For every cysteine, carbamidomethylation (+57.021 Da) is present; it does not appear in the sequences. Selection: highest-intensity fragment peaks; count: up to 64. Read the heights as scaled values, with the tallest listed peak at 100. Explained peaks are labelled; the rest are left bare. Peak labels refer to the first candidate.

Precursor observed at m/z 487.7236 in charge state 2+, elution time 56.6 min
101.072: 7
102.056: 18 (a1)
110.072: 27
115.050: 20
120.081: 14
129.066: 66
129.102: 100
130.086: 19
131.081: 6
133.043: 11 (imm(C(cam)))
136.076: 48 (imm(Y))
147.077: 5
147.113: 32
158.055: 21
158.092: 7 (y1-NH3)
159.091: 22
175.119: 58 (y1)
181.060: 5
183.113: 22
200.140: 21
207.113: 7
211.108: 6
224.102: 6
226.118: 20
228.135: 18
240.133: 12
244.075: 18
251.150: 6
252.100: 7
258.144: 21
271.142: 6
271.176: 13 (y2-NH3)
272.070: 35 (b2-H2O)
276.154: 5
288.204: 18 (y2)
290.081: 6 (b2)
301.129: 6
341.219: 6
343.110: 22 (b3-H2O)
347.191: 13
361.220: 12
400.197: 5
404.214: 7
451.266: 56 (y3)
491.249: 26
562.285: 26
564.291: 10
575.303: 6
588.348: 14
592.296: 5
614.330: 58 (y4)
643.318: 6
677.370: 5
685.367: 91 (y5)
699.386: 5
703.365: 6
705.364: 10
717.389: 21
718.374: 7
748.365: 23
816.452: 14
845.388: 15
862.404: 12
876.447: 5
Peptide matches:
#1 ECAYYLR (prob. 99%)
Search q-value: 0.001
Order not fixed by the main ion series: E1-C2
Likely also present: LNWASAGEK, 2+, precursor 488.25. Ions: y1 147.113, b2 228.135, y2 276.154, y4 404.214, y5 491.249, y6 562.285, b6 643.318, y7 748.365, y8 862.404

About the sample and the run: The protein sample was treated with trypsin for digestion. Source instrument: Q Exactive.